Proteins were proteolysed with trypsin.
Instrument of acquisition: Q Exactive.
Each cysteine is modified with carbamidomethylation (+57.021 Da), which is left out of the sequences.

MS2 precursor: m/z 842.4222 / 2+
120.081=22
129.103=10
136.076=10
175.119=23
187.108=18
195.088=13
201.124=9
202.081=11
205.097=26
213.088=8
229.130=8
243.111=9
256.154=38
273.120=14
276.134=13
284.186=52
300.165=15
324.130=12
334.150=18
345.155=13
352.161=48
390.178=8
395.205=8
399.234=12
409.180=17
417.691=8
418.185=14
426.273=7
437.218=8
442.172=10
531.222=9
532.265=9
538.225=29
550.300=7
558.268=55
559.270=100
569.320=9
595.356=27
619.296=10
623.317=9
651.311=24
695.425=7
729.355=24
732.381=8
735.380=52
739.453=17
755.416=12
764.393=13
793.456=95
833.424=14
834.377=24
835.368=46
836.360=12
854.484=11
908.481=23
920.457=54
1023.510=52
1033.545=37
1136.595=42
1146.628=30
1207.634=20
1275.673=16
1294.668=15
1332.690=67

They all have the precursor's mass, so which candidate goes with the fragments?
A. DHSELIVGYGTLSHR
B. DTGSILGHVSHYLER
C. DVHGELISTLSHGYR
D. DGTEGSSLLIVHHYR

Answer: C

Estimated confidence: 90%
Peaks accounted for: 1332.69 = y12, 920.46 = y8, 735.38 = y13++, 352.16 = b3, 1033.55 = y9, 1146.63 = y10, 538.23 = b5, 651.31 = b6, 175.12 = y1, 334.15 = b3-H2O, 187.11 = a2, 409.18 = b4, 1275.67 = y11, 833.42 = y7, 764.39 = b7, 324.13 = internal HGE, 619.30 = y5, 136.08 = immonium Y, 623.32 = a6, 532.27 = y4, 732.38 = y6, 395.21 = y3, 437.22 = internal HGEL